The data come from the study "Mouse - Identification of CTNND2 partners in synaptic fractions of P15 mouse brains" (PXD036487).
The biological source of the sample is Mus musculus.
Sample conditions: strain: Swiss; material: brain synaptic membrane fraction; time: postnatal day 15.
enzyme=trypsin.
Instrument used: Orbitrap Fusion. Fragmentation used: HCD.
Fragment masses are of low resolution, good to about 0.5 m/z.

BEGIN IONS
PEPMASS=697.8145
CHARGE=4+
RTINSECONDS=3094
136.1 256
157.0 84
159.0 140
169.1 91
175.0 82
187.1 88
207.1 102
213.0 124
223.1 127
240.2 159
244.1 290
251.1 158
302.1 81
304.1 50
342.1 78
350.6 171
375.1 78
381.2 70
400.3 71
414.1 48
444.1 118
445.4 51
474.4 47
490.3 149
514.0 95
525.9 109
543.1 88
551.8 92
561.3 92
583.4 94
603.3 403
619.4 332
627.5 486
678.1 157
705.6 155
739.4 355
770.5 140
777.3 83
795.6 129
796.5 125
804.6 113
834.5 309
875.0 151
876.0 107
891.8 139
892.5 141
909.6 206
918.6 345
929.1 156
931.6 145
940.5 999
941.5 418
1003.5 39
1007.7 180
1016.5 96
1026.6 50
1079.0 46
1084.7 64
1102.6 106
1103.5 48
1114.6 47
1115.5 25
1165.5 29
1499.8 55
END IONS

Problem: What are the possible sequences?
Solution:
  ASVCAEAYNPDEEEDDAESRIIHPK (prob. 99%)

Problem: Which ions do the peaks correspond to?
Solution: y2 at 244.1 | y3 at 381.2 | y5++ at 304.1 | y8++ at 490.3 | y9++ at 525.9 | y10 at 1165.5 | y10++ at 583.4 | y12++ at 705.6 | y14++ at 834.5 | y15++ at 891.8 | y16++ at 940.5 | y16+++ at 627.5 | y18++ at 1079.0 | y19++ at 1114.6 | b2 at 159.0 | b6 at 561.3 | y16-H2O++ at 931.6 | b3-H2O at 240.2 | b5-H2O at 414.1 | b6-H2O at 543.1 | b8-H2O at 777.3 | imm(Y) at 136.1

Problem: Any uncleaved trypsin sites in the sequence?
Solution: The number of missed sites is 1: after R20.